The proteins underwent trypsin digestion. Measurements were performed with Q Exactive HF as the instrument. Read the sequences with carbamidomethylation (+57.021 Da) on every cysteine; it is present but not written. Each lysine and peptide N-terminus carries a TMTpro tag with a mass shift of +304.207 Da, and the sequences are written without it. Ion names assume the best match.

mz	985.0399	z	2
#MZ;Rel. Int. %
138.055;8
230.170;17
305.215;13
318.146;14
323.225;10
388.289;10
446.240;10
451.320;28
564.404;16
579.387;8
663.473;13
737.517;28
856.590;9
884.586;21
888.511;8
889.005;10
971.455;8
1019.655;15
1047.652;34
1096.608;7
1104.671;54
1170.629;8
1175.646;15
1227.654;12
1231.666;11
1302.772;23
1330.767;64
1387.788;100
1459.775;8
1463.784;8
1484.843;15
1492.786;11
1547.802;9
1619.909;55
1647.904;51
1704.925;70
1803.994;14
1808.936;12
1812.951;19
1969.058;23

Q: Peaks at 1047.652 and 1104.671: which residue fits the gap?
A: For a gap of 57.019, the match is glycine (G), with residue mass 57.021.

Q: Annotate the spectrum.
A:
737.52	b1 +K
884.59	b2 +F
1047.65	b3 +Y
1104.67	b4 +G
1330.77	b6 +PE
1387.79	b7 +G
1484.84	b8 +P
1647.90	b9 +Y
1704.93	b10 +G
1803.99	b11 +V
856.59	a2
1019.66	a3
1302.77	a6
1619.91	a9
318.15	int. YGP
305.22	tag ion

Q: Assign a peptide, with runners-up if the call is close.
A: KFYGPEGPYGVF [99%]

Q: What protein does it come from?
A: Membrane-associated progesterone receptor component 1 (Pgrmc1, P70580), residues 105 to 116 (not unique: other genes encoding it, 2).

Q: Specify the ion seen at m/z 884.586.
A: The peak at m/z 884.586 is b2: the first 2 residues (KF), charge 1+.